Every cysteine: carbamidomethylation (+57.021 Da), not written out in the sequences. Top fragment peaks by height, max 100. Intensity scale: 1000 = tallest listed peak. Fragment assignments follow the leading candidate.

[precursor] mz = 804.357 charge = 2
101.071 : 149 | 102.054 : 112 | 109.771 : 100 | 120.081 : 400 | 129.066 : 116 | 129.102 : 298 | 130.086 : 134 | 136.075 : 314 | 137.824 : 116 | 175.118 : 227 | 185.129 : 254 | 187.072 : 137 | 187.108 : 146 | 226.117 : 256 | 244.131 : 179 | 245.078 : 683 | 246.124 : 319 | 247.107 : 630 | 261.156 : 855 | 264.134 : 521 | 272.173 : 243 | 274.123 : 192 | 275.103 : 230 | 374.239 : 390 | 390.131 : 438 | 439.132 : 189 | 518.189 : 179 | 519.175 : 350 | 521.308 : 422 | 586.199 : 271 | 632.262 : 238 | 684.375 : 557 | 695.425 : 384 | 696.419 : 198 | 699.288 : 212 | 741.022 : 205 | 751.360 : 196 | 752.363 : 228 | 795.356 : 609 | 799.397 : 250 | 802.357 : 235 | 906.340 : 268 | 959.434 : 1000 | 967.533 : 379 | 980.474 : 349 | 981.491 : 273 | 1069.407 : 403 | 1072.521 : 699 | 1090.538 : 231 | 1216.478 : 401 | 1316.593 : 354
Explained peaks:
  959.434 y7
  261.156 y2
  1072.521 y8
  245.078 internal DE
  795.356 parent-H2O++
  684.375 y5
  264.134 a2
  390.131 b3-NH3
  521.308 y4
  1069.407 b8-H2O
  1216.478 b9-H2O
  120.081 Imm-F
  374.239 y3
  1316.593 y10
  519.175 b4-NH3
  136.075 Imm-Y
  129.102 y1-H2O
  586.199 internal CDYF
  906.340 b7-H2O
  799.397 y6
  632.262 b5-NH3
  275.103 b2-NH3
  274.123 b2-H2O
  439.132 internal CDY
  518.189 b4-H2O
  244.131 y2-NH3
  101.071 a1
  130.086 y1-NH3
  102.054 Imm-E
Peptide candidates:
1) QYDELCDYFINK | very strong, 99%
Explained intensity: 67% | Cleavages seen: 8 of 11 | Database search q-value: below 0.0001 | Organism: Toxoplasma gondii | Measured neutral mass: 1606.699 Da

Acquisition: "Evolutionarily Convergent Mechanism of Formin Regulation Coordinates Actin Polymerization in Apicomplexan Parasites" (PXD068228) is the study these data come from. This sample is of Toxoplasma gondii ME49 origin. Sample details: strain: ME49; extract: in-gel tryptic digest. Digest: trypsin. Spectra were acquired on Orbitrap Eclipse.